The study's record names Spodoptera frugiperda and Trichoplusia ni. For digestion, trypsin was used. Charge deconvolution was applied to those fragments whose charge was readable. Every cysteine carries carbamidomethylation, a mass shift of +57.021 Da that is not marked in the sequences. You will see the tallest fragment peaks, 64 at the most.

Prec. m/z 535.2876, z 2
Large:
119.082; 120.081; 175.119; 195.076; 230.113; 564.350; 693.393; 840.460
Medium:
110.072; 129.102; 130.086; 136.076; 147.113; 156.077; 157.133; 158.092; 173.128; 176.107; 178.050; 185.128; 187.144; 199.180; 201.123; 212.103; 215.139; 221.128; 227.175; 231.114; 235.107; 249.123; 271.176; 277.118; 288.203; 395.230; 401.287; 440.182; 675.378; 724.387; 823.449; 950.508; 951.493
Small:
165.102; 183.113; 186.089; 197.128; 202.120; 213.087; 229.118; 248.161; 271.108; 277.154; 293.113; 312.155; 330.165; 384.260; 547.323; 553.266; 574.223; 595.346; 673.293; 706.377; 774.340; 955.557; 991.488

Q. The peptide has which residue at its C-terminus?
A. Arginine, i.e. R.

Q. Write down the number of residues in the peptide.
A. The peptide is 8 residues long.

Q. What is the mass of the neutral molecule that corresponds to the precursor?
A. M = (m/z − 1.00728) × 2 = 1068.561 Da.

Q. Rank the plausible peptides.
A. TQFEYLLR (prob. 99%)

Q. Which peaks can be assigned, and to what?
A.
  120.08 immonium F
  136.08 immonium Y
  158.09 y1-NH3
  175.12 y1
  199.18 internal LL-CO
  202.12 a2
  212.10 b2-H2O
  213.09 b2-NH3
  227.18 internal LL
  230.11 b2
  231.11 b2 isotope
  249.12 internal FE-CO
  271.18 y2-NH3
  277.12 internal FE
  277.15 internal YL
  288.20 y2
  293.11 internal EY
  384.26 y3-NH3
  401.29 y3
  440.18 internal FEY
  547.32 y4-NH3
  553.27 internal FEYL
  564.35 y4
  675.38 y5-H2O
  693.39 y5
  840.46 y6
  950.51 y7-H2O
  951.49 y7-NH3